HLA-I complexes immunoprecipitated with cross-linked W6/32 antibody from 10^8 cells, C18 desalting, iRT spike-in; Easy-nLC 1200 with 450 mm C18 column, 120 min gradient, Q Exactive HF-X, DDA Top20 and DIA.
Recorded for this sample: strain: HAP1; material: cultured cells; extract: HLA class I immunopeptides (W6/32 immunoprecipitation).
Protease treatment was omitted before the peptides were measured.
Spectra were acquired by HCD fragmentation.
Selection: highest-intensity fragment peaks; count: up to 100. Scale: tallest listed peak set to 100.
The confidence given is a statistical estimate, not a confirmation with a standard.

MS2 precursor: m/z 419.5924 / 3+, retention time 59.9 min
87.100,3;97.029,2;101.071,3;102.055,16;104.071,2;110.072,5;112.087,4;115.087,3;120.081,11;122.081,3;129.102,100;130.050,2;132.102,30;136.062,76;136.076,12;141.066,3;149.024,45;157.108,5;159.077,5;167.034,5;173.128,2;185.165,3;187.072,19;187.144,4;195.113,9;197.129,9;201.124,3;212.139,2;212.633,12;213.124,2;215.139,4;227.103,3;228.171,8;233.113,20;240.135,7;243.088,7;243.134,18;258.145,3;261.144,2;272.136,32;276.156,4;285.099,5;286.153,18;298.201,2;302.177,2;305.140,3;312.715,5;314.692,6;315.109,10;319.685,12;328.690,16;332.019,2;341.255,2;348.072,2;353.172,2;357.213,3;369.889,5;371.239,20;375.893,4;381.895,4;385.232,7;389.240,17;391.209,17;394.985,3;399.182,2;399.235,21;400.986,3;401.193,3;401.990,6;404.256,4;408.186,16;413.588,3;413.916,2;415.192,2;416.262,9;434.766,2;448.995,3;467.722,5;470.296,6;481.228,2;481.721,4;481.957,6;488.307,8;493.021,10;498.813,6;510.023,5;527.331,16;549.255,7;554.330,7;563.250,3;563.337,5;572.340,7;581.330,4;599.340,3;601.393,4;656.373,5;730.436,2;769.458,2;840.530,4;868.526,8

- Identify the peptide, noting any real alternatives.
  RELKELVKEL, probability 0.99

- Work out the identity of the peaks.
  y1 (132.10), y2 (261.14), y3 (389.24), y4 (488.31), y5 (601.39), y6 (730.44), b2 (286.15), b3 (399.24), b4 (527.33), b5 (656.37), b5++ (328.69), b6 (769.46), b6++ (385.23), b7 (868.53), b7++ (434.77), b8++ (498.81), b9++ (563.34), y2-H2O (243.13), y4-H2O (470.30), b5-H2O++ (319.69), b9-H2O++ (554.33), a3 (371.24), a7 (840.53), precursor-H2O+++ (413.59), precursor-NH3+++ (413.92), int LVK (341.26), int VKE (357.21), Imm-E (102.06), Imm-R-NH3 (112.09)